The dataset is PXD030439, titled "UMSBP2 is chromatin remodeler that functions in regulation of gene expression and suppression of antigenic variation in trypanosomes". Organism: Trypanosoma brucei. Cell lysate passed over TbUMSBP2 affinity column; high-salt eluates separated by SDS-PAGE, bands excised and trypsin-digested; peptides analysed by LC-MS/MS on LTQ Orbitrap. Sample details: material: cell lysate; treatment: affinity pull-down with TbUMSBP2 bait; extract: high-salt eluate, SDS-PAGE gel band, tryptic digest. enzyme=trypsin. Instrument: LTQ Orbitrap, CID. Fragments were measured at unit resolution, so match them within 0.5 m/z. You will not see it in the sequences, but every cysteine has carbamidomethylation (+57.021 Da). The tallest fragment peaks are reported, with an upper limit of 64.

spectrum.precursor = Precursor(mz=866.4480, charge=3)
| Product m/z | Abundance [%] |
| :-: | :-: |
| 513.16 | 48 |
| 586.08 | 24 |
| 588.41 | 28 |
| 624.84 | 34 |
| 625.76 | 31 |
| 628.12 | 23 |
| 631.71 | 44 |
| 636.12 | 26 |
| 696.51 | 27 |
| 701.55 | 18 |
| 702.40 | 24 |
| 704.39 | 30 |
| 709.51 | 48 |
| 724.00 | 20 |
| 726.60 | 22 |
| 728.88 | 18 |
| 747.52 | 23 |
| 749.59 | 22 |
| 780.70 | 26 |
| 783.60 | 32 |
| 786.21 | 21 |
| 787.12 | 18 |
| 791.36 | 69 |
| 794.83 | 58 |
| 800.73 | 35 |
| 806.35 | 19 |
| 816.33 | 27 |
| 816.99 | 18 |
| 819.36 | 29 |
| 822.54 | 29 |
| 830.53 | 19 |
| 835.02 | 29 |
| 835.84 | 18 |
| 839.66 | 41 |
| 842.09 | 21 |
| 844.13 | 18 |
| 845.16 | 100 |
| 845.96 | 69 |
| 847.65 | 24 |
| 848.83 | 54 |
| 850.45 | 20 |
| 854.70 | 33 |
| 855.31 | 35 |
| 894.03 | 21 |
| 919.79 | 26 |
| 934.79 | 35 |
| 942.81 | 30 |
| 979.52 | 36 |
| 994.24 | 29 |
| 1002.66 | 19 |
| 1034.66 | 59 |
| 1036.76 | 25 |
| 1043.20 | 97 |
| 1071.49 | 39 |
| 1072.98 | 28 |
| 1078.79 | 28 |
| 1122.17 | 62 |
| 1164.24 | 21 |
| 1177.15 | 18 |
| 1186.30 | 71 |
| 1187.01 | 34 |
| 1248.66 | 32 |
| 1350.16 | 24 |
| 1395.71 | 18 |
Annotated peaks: nothing assigned
Matches: no peptide assigned